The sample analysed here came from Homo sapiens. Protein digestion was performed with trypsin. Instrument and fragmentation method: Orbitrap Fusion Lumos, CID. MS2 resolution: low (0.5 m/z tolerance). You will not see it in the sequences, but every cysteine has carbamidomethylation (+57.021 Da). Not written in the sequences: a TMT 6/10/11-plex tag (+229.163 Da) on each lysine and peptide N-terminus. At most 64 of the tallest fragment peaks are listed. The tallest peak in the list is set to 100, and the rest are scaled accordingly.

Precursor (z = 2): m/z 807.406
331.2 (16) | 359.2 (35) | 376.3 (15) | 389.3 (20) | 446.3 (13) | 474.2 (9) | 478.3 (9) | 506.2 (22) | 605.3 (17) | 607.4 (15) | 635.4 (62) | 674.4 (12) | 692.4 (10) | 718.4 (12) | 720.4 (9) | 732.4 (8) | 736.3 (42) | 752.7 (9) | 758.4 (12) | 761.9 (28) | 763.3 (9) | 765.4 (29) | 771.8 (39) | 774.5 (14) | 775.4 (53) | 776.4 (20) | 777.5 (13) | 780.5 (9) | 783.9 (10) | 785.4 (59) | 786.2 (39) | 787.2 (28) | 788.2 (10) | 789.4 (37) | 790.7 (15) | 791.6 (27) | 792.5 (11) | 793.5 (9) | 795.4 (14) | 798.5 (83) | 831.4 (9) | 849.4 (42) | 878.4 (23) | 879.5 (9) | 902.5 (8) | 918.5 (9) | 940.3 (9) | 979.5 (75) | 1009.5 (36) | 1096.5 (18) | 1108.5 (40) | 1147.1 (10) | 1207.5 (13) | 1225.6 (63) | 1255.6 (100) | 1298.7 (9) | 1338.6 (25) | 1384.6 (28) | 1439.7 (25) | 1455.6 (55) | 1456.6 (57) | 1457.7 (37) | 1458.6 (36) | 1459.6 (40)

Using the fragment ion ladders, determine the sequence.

Precursor record: m/z 807.406 | charge 2+ | neutral mass 1612.797 Da.

y fragments, read from the C-terminus, starting with one water and one proton (19.018):
y ion 389.3: +370.3 = a gap, left open
y ion 605.3: +216.0 = possibly D + T, or E + S
y ion 765.4: +160.1 = C(+57.02)
y ion 878.4: +113.0 = L/I
y ion 979.5: +101.1 = T
y ion 1108.5: +129.0 = E
y ion 1255.6: +147.1 = F
Subtracting the last y ion from MH+: 358.2 = E with the terminal +229.16

b series (read from the N-terminus; start 1.007, a proton):
b1 359.2: +358.2 = E with the terminal +229.16
b2 506.2: +147.0 = F
b3 635.4: +129.2 = E
b4 736.3: +100.9 = T
b5 849.4: +113.1 = L/I
b6 1009.5: +160.1 = C(+57.02)
b7 1096.5: +87.0 = S
b8 1225.6: +129.1 = E
b9 1338.6: +113.0 = L/I
b10 1439.7: +101.1 = T
Step from the last b ion to MH+ less water: 156.1 = R

The peptide comes out as EFETLCSELTR, calculated mass 1612.797 Da. The steps do not tell L from I, so the letters chosen there are not shown by the ladders.

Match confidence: 0.99
Assigned peaks:
m/z 389.3: y(3)
m/z 605.3: y(5)
m/z 765.4: y(6)
m/z 878.4: y(7)
m/z 979.5: y(8)
m/z 1108.5: y(9)
m/z 1255.6: y(10)
m/z 359.2: b(1)
m/z 506.2: b(2)
m/z 635.4: b(3)
m/z 736.3: b(4)
m/z 849.4: b(5)
m/z 1009.5: b(6)
m/z 1096.5: b(7)
m/z 1225.6: b(8)
m/z 1338.6: b(9)
m/z 1439.7: b(10)
m/z 718.4: b(4)-H2O
m/z 831.4: b(5)-H2O
m/z 1207.5: b(8)-H2O
m/z 331.2: a(1)
m/z 478.3: a(2)
m/z 607.4: a(3)
m/z 798.5: parent-H2O^2
m/z 879.5: y(7) iso1